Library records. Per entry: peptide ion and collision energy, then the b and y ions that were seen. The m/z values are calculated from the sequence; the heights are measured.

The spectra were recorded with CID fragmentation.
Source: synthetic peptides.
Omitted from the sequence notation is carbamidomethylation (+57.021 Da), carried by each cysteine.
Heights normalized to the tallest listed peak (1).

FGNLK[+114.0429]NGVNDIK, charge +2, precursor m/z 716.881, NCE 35
260.1969 / 0.35 y2
319.1401 / 0.21 b3
323.1819 / 0.01 y6^2
375.2238 / 0.12 y3
432.2242 / 0.10 b4
489.2667 / 0.46 y4
501.2724 / 0.12 y8^2
529.7725 / 0.01 b9^2
557.8144 / 0.19 y9^2
587.2860 / 0.09 b10^2
588.3351 / 0.09 y5
614.8359 / 0.36 y10^2
643.8280 / 0.22 b11^2
645.3566 / 0.55 y6
674.3621 / 0.67 b5
759.3995 / 1.00 y7
788.4050 / 0.22 b6
845.4265 / 0.04 b7
944.4948 / 0.30 b8
1001.5374 / 0.65 y8
1058.5377 / 0.08 b9
1114.6215 / 0.12 y9
1173.5647 / 0.57 b10
1228.6644 / 0.02 y10
1286.6488 / 0.31 b11

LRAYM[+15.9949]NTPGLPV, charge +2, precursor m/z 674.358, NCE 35
215.1390 / 0.35 y2
328.2231 / 0.01 y3
482.2973 / 0.22 y5
504.2929 / 0.01 b4
510.7502 / 0.02 b9^2
567.2922 / 0.22 b10^2
583.3450 / 0.02 y6
615.8186 / 0.08 b11^2
651.3283 / 0.03 b5
765.3712 / 0.02 b6
866.4189 / 0.25 b7
1020.4931 / 0.02 b9
1133.5771 / 1.00 b10

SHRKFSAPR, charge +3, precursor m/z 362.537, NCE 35
175.1190 / 0.23 y1
215.6241 / 0.04 y4^2
225.0982 / 0.21 b2
255.1508 / 0.40 b4^2
272.1717 / 0.25 y2
289.1583 / 0.08 y5^2
328.6850 / 0.62 b5^2
343.2088 / 0.31 y3
353.2057 / 0.35 y6^2
372.2010 / 0.06 b6^2
381.1993 / 0.08 b3
407.7196 / 0.17 b7^2
430.2408 / 0.85 y4
431.2563 / 1.00 y7^2
456.2459 / 0.08 b8^2
499.7858 / 0.21 y8^2
509.2943 / 0.17 b4
577.3093 / 0.27 y5

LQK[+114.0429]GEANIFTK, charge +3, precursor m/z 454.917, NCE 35
147.1128 / 0.04 y1
242.1499 / 0.30 b2
242.6475 / 0.05 b3^2
248.1605 / 0.10 y2
254.6601 / 0.02 y4^2
271.1583 / 0.04 b4^2
311.6816 / 0.07 y5^2
335.6796 / 0.17 b5^2
347.2001 / 0.18 y6^2
371.1981 / 0.29 b6^2
395.2289 / 0.86 y3
411.7214 / 0.16 y7^2
428.2196 / 0.18 b7^2
440.2322 / 0.15 y8^2
484.2878 / 0.24 b3
508.3130 / 0.41 y4
541.3093 / 0.03 b4
558.2958 / 0.05 b9^2
561.3011 / 1.00 y9^2
608.8196 / 0.10 b10^2
622.3559 / 0.42 y5
625.3304 / 0.37 y10^2
670.3519 / 0.12 b5
693.3930 / 0.28 y6
741.3890 / 0.07 b6
822.4356 / 0.02 y7
855.4319 / 0.07 b7
879.4570 / 0.03 y8
968.5160 / 0.01 b8

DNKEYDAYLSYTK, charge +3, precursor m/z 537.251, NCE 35
230.0771 / 0.02 b2
244.1110 / 0.01 b4^2
248.1605 / 0.03 y2
249.6316 / 0.03 y4^2
306.1736 / 0.15 y5^2
325.6426 / 0.01 b5^2
358.1721 / 0.04 b3
383.1561 / 0.12 b6^2
387.7053 / 0.28 y6^2
411.2238 / 0.21 y3
418.6747 / 0.24 b7^2
423.2238 / 0.15 y7^2
480.7373 / 0.21 y8^2
487.2147 / 0.08 b4
498.2558 / 0.93 y4
500.2064 / 0.52 b8^2
556.7484 / 0.38 b9^2
562.2689 / 0.02 y9^2
600.2644 / 0.16 b10^2
611.3399 / 1.00 y5
626.7902 / 0.02 y10^2
650.2780 / 0.06 b5
681.7961 / 0.04 b11^2
690.8377 / 0.07 y11^2
732.3199 / 0.08 b12^2
747.8592 / 0.03 y12^2
765.3050 / 0.13 b6
774.4033 / 0.35 y6
836.3421 / 0.36 b7
845.4404 / 0.06 y7
960.4673 / 0.02 y8
999.4054 / 0.17 b8

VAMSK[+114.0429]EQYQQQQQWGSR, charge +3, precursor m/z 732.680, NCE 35
262.1510 / 0.03 y2
302.1533 / 0.02 b3
317.1588 / 0.01 y5^2
319.1725 / 0.21 y3
381.1881 / 0.03 y6^2
389.1853 / 0.03 b4
445.2174 / 0.05 y7^2
505.2518 / 0.35 y4
509.2467 / 0.11 y8^2
526.2475 / 0.03 b8^2
573.2759 / 0.20 y9^2
590.2768 / 0.06 b9^2
631.3232 / 0.15 b5
633.3104 / 0.28 y5
654.3061 / 0.10 b10^2
654.8076 / 0.28 y10^2
718.8369 / 0.24 y11^2
760.3658 / 0.10 b6
761.3689 / 0.24 y6
782.3646 / 0.15 b12^2
783.3582 / 0.12 y12^2
846.3939 / 0.29 b13^2
888.4244 / 0.18 b7
889.4275 / 0.24 y7
904.4272 / 0.28 y13^2
939.4336 / 0.37 b14^2
947.9432 / 0.56 y14^2
1011.4603 / 0.05 b16^2
1013.4634 / 1.00 y15^2
1017.4861 / 0.14 y8
1048.9819 / 0.12 y16^2
1051.4877 / 0.12 b8
1145.5447 / 0.01 y9
1179.5463 / 0.08 b9
1307.6049 / 0.03 b10
1308.6080 / 0.02 y10
1436.6665 / 0.01 y11

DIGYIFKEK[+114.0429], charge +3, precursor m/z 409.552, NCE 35
229.1183 / 0.20 b2
261.1557 / 0.02 y1
333.1845 / 0.03 y4^2
390.1983 / 0.13 y2
449.2031 / 0.01 b4
471.2582 / 0.05 y6^2
499.7689 / 1.00 y7^2
518.2933 / 0.03 y3
556.3110 / 0.03 y8^2
562.2871 / 0.01 b5
665.3617 / 0.11 y4
778.4457 / 0.03 y5

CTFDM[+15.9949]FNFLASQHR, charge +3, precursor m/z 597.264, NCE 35
175.1190 / 0.02 y1
262.0856 / 0.07 b2
264.1379 / 0.02 y4^2
299.6564 / 0.04 y5^2
312.1779 / 0.04 y2
356.1985 / 0.05 y6^2
409.1540 / 0.03 b3
429.7327 / 0.02 y7^2
440.2365 / 0.05 y3
486.7541 / 0.04 y8^2
524.1810 / 0.05 b4
527.2685 / 0.14 y4
560.2883 / 0.18 y9^2
598.3056 / 0.01 y5
633.8060 / 0.11 y10^2
671.2164 / 0.03 b5
691.3195 / 0.39 y11^2
711.3896 / 0.12 y6
764.8537 / 1.00 y12^2
808.3370 / 0.08 b13^2
815.3776 / 0.09 y13^2
818.2848 / 0.03 b6
858.4581 / 0.03 y7
932.3277 / 0.08 b7
1079.3961 / 0.07 b8